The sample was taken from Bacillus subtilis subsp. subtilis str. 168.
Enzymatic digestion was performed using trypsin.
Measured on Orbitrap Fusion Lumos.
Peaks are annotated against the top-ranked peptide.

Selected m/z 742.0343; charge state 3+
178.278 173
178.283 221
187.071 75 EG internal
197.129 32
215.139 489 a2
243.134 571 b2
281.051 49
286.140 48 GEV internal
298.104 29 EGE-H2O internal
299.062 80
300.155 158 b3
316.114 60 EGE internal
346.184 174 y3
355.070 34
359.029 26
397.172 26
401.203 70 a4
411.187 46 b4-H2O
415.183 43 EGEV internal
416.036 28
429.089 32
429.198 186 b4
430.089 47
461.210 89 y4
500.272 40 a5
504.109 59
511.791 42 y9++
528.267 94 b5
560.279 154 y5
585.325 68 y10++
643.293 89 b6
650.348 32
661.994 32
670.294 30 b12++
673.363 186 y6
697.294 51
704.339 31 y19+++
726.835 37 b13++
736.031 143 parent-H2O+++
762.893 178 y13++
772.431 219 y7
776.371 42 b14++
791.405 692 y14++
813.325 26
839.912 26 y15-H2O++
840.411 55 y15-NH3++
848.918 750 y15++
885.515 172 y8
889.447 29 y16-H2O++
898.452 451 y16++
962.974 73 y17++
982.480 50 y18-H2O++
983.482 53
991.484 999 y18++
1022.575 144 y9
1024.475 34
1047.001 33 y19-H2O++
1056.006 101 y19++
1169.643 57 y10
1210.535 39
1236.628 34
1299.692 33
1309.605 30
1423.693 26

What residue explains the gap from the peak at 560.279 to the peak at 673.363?
Here the gap is 113.084, a match for leucine or isoleucine (L/I) with its residue mass of 113.084.

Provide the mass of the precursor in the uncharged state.
Taking the proton mass 1.00728 off the m/z and then multiplying by 3 gives 2223.081 Da.

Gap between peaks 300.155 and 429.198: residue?
For a gap of 129.043, the match is glutamate (E), with residue mass 129.043.

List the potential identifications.
LEGEVDGPEEFHLVIVDNGR (very high)